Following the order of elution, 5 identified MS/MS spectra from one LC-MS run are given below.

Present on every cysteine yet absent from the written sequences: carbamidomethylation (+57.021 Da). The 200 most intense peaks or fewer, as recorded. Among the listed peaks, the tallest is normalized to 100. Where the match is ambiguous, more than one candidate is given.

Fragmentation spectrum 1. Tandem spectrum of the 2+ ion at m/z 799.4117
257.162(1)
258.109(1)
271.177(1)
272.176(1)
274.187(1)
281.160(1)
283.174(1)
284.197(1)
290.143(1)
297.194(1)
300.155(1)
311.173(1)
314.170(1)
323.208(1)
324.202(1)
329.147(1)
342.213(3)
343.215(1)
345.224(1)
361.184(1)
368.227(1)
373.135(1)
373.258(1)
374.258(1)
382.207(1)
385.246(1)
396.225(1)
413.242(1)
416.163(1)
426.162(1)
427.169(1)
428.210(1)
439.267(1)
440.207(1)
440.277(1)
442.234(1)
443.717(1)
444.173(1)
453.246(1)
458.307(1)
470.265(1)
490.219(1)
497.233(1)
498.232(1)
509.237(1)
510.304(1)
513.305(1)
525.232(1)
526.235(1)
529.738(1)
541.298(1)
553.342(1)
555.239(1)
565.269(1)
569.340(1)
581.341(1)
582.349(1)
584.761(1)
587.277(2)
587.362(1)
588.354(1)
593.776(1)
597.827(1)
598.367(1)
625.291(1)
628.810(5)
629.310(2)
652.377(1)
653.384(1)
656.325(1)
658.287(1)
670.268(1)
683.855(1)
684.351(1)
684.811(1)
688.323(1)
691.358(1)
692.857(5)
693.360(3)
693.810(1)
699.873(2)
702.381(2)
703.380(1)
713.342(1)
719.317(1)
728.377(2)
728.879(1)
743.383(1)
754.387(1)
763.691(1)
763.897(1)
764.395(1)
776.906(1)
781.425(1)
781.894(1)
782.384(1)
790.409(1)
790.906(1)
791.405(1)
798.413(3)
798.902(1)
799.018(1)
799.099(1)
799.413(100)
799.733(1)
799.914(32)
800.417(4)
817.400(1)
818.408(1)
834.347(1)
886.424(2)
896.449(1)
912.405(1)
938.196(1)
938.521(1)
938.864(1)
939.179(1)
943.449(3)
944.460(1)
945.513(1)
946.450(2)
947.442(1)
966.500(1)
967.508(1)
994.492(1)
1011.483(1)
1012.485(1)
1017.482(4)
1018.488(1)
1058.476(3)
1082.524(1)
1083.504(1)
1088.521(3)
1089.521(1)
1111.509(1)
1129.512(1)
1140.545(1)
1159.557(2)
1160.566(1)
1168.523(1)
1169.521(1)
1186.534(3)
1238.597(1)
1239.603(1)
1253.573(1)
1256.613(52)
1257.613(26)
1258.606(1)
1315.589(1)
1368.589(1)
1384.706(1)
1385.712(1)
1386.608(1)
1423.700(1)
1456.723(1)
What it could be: {"AAAKPAAAEDDELAVR": "firm"}
Explained peaks: y2-17 at 257.162, int. AAK at 271.177, y2 at 274.187, int. AKP at 297.194, int. PAAA at 311.173, int. ELA at 314.170, b4-18 at 324.202, b4 at 342.213, b4 M+1 at 343.215, y3 at 345.224, int. AAKP at 368.227, b9-18^2 at 382.207, b5 at 439.267, y4 at 458.307, b11-18^2 at 497.233, b6 at 510.304, a7 at 553.342, int. PAAAED at 555.239, y5-18 at 569.340, b7 at 581.341, b7 M+1 at 582.349, y12^2 at 628.810, y12^2 M+1 at 629.310, b8 at 652.377, b8 M+1 at 653.384, y13-18^2 at 683.855, y13-17^2 at 684.351, y13^2 at 692.857, y13^2 M+1 at 693.360, y6 at 702.381, y6 M+1 at 703.380, y14^2 at 728.377, y14^2 M+1 at 728.879, y15^2 at 763.897, y15^2 M+1 at 764.395, b9 at 781.425, prec-18^2 at 790.409, prec-17^2 at 790.906, prec-17^2 M+1 at 791.405, prec^2 at 799.413, prec^2 M+1 at 799.914, prec^2 M+2 at 800.417, y7 at 817.400, y7 M+1 at 818.408, b10 at 896.449, y8 at 946.450, b11 at 1011.483, b11 M+1 at 1012.485, y9 at 1017.482, y9 M+1 at 1018.488, y10 at 1088.521, y10 M+1 at 1089.521, y11 at 1159.557, y11 M+1 at 1160.566, y12-18 at 1238.597, y12-18 M+1 at 1239.603, y12 at 1256.613, y12 M+1 at 1257.613, y12 M+2 at 1258.606, y13 at 1384.706, y13 M+1 at 1385.712, b15 at 1423.700
Further peaks fit a co-eluting peptide: LVAEGANGPTTPEADR (2+), giving b3 at 284.197, y3 at 361.184, b4 at 413.242, b5 at 470.265, b6 at 541.298, y5 at 587.277, y6 at 688.323, y8 at 886.424, y9 at 943.449

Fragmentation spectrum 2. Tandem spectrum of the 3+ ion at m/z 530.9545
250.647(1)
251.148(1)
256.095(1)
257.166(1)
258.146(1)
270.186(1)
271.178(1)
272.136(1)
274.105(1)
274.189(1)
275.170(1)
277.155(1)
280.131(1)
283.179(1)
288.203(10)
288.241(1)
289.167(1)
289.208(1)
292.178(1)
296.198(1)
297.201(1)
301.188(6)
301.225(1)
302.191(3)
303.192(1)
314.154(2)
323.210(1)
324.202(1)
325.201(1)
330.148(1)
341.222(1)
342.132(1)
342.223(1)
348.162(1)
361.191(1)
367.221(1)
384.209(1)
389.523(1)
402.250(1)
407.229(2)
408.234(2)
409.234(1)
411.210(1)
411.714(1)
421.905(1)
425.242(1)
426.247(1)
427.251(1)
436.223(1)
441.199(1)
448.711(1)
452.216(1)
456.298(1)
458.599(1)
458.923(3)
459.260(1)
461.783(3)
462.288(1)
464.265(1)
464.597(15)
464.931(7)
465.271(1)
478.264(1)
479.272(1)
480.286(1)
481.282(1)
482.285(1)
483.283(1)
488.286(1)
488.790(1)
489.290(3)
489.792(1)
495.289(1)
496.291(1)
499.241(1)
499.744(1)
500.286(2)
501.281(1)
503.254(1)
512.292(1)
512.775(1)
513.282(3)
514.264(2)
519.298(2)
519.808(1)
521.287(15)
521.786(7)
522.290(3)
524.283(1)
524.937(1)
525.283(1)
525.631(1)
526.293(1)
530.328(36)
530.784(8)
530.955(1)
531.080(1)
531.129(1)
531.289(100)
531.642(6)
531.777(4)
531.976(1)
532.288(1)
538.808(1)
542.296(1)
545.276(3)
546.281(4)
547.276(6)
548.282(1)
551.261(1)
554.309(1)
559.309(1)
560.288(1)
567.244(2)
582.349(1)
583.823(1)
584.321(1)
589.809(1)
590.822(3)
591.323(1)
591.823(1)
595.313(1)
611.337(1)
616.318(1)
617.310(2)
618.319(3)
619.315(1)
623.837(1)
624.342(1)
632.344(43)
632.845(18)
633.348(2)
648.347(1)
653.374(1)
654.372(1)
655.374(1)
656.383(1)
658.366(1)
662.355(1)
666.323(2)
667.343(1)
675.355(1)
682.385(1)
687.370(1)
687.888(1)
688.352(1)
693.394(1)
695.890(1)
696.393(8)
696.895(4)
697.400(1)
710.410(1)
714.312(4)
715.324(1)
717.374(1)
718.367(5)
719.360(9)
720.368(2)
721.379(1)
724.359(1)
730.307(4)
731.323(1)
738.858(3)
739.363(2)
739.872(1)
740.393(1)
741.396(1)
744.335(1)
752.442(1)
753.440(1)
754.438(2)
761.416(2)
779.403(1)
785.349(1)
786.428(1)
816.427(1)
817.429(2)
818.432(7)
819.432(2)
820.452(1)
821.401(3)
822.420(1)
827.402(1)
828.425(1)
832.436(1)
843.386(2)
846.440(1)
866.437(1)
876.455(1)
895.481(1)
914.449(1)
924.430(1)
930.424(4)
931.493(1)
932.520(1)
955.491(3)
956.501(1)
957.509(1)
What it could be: {"EAPLPKPAESAPEVR": "good"}
Explained peaks: y4^2 at 250.647, y4^2 M+1 at 251.148, y2-17 at 257.166, y2 at 274.189, y5-18^2 at 277.155, b3-18 at 280.131, b7^2 at 367.221, y13^3 at 464.265, y4 at 500.286, prec-17^3 at 525.283, prec^3 at 530.955, y10^2 at 542.296, y11^2 at 590.822, y11^2 M+1 at 591.323, y11^2 M+2 at 591.823, y13-17^2 at 687.370, y13^2 at 695.890, y9 at 955.491, y9 M+1 at 956.501, y9 M+2 at 957.509
Further peaks fit a co-eluting peptide: MSIYDASM(ox)K (2+), giving y4 at 452.216, y5 at 567.244, y6 at 730.307, y8 at 930.424

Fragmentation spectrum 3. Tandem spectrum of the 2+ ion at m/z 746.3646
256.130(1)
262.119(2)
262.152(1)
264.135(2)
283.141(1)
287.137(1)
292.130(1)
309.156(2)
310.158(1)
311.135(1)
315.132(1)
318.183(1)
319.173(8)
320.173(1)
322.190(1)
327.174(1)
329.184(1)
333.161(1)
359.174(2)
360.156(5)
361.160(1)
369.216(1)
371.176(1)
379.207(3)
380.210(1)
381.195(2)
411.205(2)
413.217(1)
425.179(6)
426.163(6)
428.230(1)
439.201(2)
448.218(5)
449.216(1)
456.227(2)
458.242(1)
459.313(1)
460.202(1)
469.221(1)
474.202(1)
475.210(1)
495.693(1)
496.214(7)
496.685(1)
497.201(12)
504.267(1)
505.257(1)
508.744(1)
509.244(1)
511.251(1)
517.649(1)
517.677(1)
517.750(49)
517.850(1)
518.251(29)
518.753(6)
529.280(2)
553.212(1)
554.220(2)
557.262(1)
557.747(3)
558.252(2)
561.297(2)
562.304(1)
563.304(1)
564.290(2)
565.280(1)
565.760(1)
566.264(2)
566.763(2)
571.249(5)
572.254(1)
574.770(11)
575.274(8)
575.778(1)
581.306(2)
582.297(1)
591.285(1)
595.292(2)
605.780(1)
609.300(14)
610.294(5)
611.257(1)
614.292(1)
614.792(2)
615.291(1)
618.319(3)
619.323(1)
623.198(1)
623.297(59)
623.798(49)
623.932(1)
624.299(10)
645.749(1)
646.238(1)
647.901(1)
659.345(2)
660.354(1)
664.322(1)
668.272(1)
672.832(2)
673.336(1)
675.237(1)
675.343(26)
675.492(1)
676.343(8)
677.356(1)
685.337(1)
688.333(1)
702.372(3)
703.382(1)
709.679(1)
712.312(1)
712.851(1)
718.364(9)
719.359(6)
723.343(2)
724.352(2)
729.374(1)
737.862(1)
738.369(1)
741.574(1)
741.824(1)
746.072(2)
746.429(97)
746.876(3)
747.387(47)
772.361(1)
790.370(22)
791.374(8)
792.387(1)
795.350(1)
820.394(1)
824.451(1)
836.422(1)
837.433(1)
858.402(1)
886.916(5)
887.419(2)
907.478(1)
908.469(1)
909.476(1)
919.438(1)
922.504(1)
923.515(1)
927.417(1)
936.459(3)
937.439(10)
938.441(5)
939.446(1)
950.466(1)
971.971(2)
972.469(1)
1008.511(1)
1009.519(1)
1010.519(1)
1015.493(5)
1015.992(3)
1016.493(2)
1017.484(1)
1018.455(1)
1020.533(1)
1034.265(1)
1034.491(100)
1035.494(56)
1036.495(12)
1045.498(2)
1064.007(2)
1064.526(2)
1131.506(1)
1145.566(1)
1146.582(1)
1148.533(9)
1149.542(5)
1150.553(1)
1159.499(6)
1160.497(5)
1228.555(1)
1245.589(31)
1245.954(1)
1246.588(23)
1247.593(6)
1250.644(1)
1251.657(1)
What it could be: {"FVPNPFDGGLEGSR": "firm"}
Explained peaks: y2 at 262.152, int. PNP at 309.156, int. PNP M+1 at 310.158, y3 at 319.173, y3 M+1 at 320.173, int. NPF at 359.174, int. PFD at 360.156, int. PFD M+1 at 361.160, y4 at 448.218, y4 M+1 at 449.216, int. PNPF at 456.227, b4 at 458.242, y9^2 at 469.221, int. NPFD at 474.202, y10-18^2 at 508.744, y10-18^2 M+1 at 509.244, y10^2 at 517.750, y10^2 M+1 at 518.251, y10^2 M+2 at 518.753, y5 at 561.297, y5 M+1 at 562.304, y11-18^2 at 565.760, y11-17^2 at 566.264, y11-17^2 M+1 at 566.763, int. PNPFD at 571.249, int. PNPFD M+1 at 572.254, y11^2 at 574.770, y11^2 M+1 at 575.274, y11^2 M+2 at 575.778, y12-18^2 at 614.292, y6 at 618.319, y6 M+1 at 619.323, y12^2 at 623.297, y12^2 M+1 at 623.798, y12^2 M+2 at 624.299, y13-17^2 at 664.322, y13^2 at 672.832, y13^2 M+1 at 673.336, y7 at 675.343, y7 M+1 at 676.343, b6-17 at 685.337, y8-18 at 772.361, y8 at 790.370, y8 M+1 at 791.374, y9 at 937.439, y9 M+1 at 938.441, y9 M+2 at 939.446, y10 at 1034.491, y10 M+1 at 1035.494, y10 M+2 at 1036.495, y11-17 at 1131.506, y11 at 1148.533, y11 M+1 at 1149.542, y11 M+2 at 1150.553, y12-17 at 1228.555, y12 at 1245.589, y12 M+1 at 1246.588, y12 M+2 at 1247.593

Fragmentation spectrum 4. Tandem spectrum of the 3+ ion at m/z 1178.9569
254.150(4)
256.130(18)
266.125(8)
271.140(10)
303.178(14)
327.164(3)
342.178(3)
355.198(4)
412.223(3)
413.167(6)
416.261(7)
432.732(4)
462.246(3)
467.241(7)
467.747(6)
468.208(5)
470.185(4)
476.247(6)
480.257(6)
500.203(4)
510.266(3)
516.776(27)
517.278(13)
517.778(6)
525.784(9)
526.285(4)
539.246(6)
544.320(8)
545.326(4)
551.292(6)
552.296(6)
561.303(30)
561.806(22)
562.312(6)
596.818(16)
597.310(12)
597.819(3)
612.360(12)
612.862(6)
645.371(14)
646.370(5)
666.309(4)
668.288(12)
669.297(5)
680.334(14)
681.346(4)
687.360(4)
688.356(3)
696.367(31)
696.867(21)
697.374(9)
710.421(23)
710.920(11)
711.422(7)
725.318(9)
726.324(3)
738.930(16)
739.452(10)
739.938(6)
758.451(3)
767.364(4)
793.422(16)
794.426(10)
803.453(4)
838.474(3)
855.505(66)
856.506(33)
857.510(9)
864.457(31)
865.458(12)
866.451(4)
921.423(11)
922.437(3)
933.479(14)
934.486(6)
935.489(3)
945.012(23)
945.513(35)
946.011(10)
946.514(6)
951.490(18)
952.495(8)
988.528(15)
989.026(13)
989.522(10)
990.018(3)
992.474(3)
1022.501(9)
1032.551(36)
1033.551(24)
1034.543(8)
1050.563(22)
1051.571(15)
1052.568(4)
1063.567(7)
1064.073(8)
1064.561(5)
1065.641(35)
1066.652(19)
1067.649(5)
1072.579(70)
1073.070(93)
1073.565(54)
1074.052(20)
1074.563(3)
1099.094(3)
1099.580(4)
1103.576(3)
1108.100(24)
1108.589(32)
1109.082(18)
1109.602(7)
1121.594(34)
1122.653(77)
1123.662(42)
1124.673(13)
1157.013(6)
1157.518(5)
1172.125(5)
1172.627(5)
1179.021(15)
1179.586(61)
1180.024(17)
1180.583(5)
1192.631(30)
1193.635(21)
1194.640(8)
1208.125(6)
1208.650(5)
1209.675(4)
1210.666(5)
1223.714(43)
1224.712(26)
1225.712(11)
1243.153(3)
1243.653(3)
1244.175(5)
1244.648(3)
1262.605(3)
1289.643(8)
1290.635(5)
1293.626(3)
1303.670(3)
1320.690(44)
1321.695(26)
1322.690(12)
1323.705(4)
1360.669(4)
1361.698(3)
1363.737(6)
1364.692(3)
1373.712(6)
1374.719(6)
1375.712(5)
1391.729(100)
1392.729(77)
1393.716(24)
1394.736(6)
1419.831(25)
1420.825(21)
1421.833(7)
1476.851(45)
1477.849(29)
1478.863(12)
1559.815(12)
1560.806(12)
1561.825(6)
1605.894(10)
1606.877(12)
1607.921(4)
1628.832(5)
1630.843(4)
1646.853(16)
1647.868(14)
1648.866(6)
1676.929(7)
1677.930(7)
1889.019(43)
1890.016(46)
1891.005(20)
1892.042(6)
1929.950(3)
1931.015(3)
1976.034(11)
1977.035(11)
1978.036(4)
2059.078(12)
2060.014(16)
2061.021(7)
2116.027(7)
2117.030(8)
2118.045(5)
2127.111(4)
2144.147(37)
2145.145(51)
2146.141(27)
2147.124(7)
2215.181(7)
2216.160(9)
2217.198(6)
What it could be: {"HQTIAELASVAAQAPASPDAEGPVTGPLPLTQIQR": "firm"}
Explained peaks: int. GPV at 254.150, int. PAS at 256.130, b2 at 266.125, int. AAQ at 271.140, y2 at 303.178, int. APAS at 327.164, int. AAQA at 342.178, int. GPVT at 355.198, int. PDAE at 413.167, y3 at 416.261, b8^2 at 432.732, b4-18 at 462.246, b9-18^2 at 467.241, b9-18^2 M+1 at 467.747, int. PASPD at 468.208, int. PDAEG at 470.185, b9^2 at 476.247, b4 at 480.257, b10-18^2 at 516.776, b10-18^2 M+1 at 517.278, b10-18^2 M+2 at 517.778, b10^2 at 525.784, b10^2 M+1 at 526.285, int. PASPDA at 539.246, y4 at 544.320, y4 M+1 at 545.326, b5 at 551.292, b11^2 at 561.303, b11^2 M+1 at 561.806, b11^2 M+2 at 562.312, b12^2 at 596.818, y11^2 at 612.360, y11^2 M+1 at 612.862, y5 at 645.371, y5 M+1 at 646.370, b6 at 680.334, b14-18^2 at 687.360, b14^2 at 696.367, b14^2 M+1 at 696.867, b14^2 M+2 at 697.374, y13^2 at 710.421, y13^2 M+1 at 710.920, y13^2 M+2 at 711.422, y14^2 at 738.930, y6 at 758.451, b7 at 793.422, b7 M+1 at 794.426, y15^2 at 803.453, y7-17 at 838.474, y7 at 855.505, y7 M+1 at 856.506, y7 M+2 at 857.510, b8 at 864.457, b8 M+1 at 865.458, b9-18 at 933.479, b9-18 M+1 at 934.486, b9-18 M+2 at 935.489, y18^2 at 945.012, y18^2 M+1 at 945.513, y18^2 M+2 at 946.011, y18^2 M+3 at 946.514, b9 at 951.490, b9 M+1 at 952.495, y19^2 at 988.528, y19^2 M+1 at 989.026, y19^2 M+2 at 989.522, y19^2 M+3 at 990.018, b10-18 at 1032.551, b10-18 M+1 at 1033.551, b10 at 1050.563, b10 M+1 at 1051.571, b10 M+2 at 1052.568, y21-18^2 at 1063.567, y21-18^2 M+1 at 1064.073, y9 at 1065.641, y9 M+1 at 1066.652, y9 M+2 at 1067.649, y21^2 at 1072.579, y22-18^2 at 1099.094, y22-17^2 at 1099.580, b11-18 at 1103.576, y22^2 at 1108.100, b11 at 1121.594, y10 at 1122.653, y10 M+1 at 1123.662, y10 M+2 at 1124.673, y23^2 at 1172.125, y23^2 M+1 at 1172.627, b12 at 1192.631, b12 M+1 at 1193.635, b12 M+2 at 1194.640, y11 at 1223.714, y11 M+1 at 1224.712, y11 M+2 at 1225.712, y25^2 at 1243.153, y25^2 M+1 at 1243.653, b13-17 at 1303.670, b13 at 1320.690, b13 M+1 at 1321.695, b13 M+2 at 1322.690, b13 M+3 at 1323.705, a14 at 1363.737, b14-18 at 1373.712, b14-17 at 1374.719, b14-17 M+1 at 1375.712, b14 at 1391.729, b14 M+1 at 1392.729, y13 at 1419.831, y13 M+1 at 1420.825, y13 M+2 at 1421.833, y14 at 1476.851, y14 M+1 at 1477.849, y14 M+2 at 1478.863, b16 at 1559.815, b16 M+1 at 1560.806, y15 at 1605.894, b17-18 at 1628.832, b17 at 1646.853, b17 M+1 at 1647.868, b17 M+2 at 1648.866, y16 at 1676.929, y16 M+1 at 1677.930, y18 at 1889.019, y18 M+1 at 1890.016, y18 M+2 at 1891.005, b20 at 1929.950, y19 at 1976.034, y19 M+1 at 1977.035, y19 M+2 at 1978.036, b22 at 2116.027, b22 M+1 at 2117.030, b22 M+2 at 2118.045, y21-17 at 2127.111, y21 at 2144.147, y21 M+1 at 2145.145, y21 M+2 at 2146.141, y22 at 2215.181

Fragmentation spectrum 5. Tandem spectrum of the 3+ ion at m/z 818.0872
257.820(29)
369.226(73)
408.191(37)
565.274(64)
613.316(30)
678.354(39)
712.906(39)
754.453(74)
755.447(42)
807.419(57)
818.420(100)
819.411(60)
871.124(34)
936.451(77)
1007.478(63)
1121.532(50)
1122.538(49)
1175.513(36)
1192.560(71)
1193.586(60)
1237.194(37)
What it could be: {"AVAQTLGIPFYVANAEEIFQDR": "good"}
Explained peaks: int. PFY at 408.191, y4 at 565.274, y5 at 678.354, b8 at 754.453, y7 at 936.451, y8 at 1007.478, y9 at 1121.532, y9 M+1 at 1122.538, y10-17 at 1175.513, y10 at 1192.560

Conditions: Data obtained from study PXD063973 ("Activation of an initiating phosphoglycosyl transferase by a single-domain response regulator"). The sample originates from Myxococcus xanthus DK 1622. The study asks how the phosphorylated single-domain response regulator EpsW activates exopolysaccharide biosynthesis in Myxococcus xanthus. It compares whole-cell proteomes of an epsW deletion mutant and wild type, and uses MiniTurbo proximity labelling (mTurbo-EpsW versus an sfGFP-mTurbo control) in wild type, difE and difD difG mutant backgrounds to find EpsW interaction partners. Conditions of this sample: strain: DK1622 background; material: cells. Enzyme: trypsin. The peptide ions were fragmented by HCD; the mass spectrometer was Orbitrap Exploris 480.